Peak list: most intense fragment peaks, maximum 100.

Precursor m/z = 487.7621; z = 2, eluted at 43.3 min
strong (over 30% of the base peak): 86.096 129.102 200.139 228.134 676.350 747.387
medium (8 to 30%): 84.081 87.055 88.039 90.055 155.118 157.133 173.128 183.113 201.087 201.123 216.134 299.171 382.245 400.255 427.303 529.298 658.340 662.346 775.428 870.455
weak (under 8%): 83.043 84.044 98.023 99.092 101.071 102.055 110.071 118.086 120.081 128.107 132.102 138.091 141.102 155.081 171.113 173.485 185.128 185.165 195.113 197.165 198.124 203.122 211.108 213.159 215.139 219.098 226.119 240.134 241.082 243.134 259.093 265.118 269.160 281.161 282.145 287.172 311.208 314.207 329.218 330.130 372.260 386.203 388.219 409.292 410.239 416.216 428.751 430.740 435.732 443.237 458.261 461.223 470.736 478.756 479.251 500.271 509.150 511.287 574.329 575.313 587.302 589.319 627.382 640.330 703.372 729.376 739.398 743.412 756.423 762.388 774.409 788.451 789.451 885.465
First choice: NLASKIEEA, almost certain
Mass error: +1.7 ppm
Explained intensity: 65%
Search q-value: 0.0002
Protein match: Cyclin-L1 (CCNL1, Q9UK58)
Organism: Homo sapiens
Precursor neutral mass: 973.510 Da
Matched peaks: 84.044 immonium E-H2O, 84.081 immonium K-NH3, 86.096 immonium L/I, 87.055 a1+, 90.055 y1+, 102.055 immonium E, 157.133 internal-LA-CO, 185.128 internal-LA, 198.124 internal-SK-H2O, 200.139 a2+, 201.087 y2-H2O+, 211.108 b2-NH3+, 215.139 internal-IE-CO, 216.134 internal-SK, 219.098 y2+, 228.134 b2+, 241.082 internal-EE-H2O, 243.134 internal-IE, 259.093 internal-EE, 269.160 internal-ASK-H2O, 281.161 b3-H2O+, 282.145 b3-NH3+, 287.172 internal-ASK, 299.171 b3+, 311.208 internal-SKI-H2O, 329.218 internal-SKI, 330.130 y3-H2O+, 386.203 b4+, 400.255 internal-LASK, 430.740 y8++, 443.237 b8++, 458.261 internal-SKIE, 461.223 y4+, 478.756 precursor-H2O++, 479.251 precursor-NH3++, 500.271 internal-KIEE, 589.319 y5+, 627.382 b6+, 658.340 y6-H2O+, 676.350 y6+, 729.376 y7-H2O+, 739.398 b7-NH3+, 747.387 y7+, 756.423 b7+, 885.465 b8+

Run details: The sample comes from Homo sapiens. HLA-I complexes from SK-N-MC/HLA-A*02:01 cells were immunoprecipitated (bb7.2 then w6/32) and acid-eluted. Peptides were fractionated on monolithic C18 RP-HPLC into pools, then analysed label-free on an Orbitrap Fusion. Experimental condition: run type: fraction series; strain: SK-N-MC expressing HLA-A*02:01; material: cells; health: Ewing sarcoma; treatment: interferon gamma; dose: 100 IU/mL; time: 24 h; extract: HLA class I peptides (bb7.2 immunoprecipitation); fraction: 6. Take into account that no protease digestion was applied to these peptides. Setup: Orbitrap Fusion, HCD.